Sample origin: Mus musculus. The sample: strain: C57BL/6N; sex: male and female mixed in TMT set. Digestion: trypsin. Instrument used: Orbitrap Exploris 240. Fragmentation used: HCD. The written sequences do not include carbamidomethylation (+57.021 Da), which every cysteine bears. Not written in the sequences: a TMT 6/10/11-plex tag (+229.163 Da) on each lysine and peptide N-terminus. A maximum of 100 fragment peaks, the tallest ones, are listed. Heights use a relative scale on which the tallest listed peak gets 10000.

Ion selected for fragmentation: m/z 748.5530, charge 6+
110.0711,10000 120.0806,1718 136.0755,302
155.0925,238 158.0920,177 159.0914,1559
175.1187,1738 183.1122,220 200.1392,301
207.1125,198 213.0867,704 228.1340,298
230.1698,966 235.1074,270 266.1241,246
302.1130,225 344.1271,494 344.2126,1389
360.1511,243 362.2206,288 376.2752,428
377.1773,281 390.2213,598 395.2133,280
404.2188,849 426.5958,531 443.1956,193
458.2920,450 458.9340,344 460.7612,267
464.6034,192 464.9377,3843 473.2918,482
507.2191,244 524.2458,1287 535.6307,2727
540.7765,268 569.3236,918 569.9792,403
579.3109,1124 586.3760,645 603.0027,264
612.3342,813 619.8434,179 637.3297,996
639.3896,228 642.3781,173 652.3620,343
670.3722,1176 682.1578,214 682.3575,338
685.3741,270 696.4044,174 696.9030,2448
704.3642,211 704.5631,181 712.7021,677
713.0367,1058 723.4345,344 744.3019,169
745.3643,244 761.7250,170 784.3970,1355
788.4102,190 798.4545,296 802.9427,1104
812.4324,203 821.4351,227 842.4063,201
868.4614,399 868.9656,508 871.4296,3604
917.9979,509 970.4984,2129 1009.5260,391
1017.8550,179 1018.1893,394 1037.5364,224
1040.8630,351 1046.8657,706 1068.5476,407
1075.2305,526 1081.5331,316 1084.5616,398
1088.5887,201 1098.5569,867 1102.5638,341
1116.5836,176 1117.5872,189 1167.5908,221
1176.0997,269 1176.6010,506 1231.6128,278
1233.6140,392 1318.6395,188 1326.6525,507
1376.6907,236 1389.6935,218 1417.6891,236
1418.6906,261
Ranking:
1. NPQTHLKDPDMVWDFWSLRPESLHQVSFLFSDR | very high
Modifications: only the fixed ones
Formula: C200[13C]8H307N51[15N]2O56S
Calculated monoisotopic mass: 4485.2734 Da
Error: +0.2 ppm
Bonds covered: 25 of 32
Observed mass: 4485.274 Da
Ions assigned:
y1 +R: 175.1187
y3 +SD: 377.1773
y4 +F: 524.2458
y5 +L: 637.3297
y6 +F: 784.3970
y7 +S: 871.4296
y8 +V: 970.4984
y9 +Q: 1098.5569
y17++: 1009.5260
y18++ +W: 1102.5638
y19++ +F: 1176.0997
y20++ +D: 1233.6140
y21++ +W: 1326.6525
b1 +N: 344.2126
b3 +PQ: 569.3236
b4 +T: 670.3722
b5++ +H: 404.2188
b6++ +L: 460.7612
b7++ +K: 639.3896
b7+++: 426.5958
b8++ +D: 696.9030
b8+++: 464.9377
b10++ +PD: 802.9427
b10+++: 535.6307
b11++ +M: 868.4614
b11+++: 579.3109
b12++ +V: 917.9979
b12+++: 612.3342
b14++ +WD: 1068.5476
b14+++: 712.7021
b15+++ +F: 761.7250
b21+++: 1017.8550
b22+++ +S: 1046.8657
b23+++ +L: 1084.5616
y1-NH3: 158.0920
y3-NH3: 360.1511
y4-NH3: 507.2191
y9-NH3: 1081.5331
y9-H2O++: 540.7765
y19-NH3++: 1167.5908
b4-H2O: 652.3620
b5-H2O++: 395.2133
a4: 642.3781
QV-CO internal: 200.1392
SF-CO internal: 207.1125
DP internal: 213.0867
QV internal: 228.1340
SF internal: 235.1074
HQ internal: 266.1241
WD internal: 302.1130
PDM internal: 344.1271
PDMV internal: 443.1956
KD internal: 473.2918
LKD internal: 586.3760
KDPD internal: 685.3741
HLKD internal: 723.4345
PDMVWD internal: 744.3019
H immonium: 110.0711
F immonium: 120.0806
W immonium: 159.0914
intact tag: 230.1698
b14+++ 13C: 713.0367
b11++ 13C: 868.9656
b21+++ 13C: 1018.1893
y19++ 13C: 1176.6010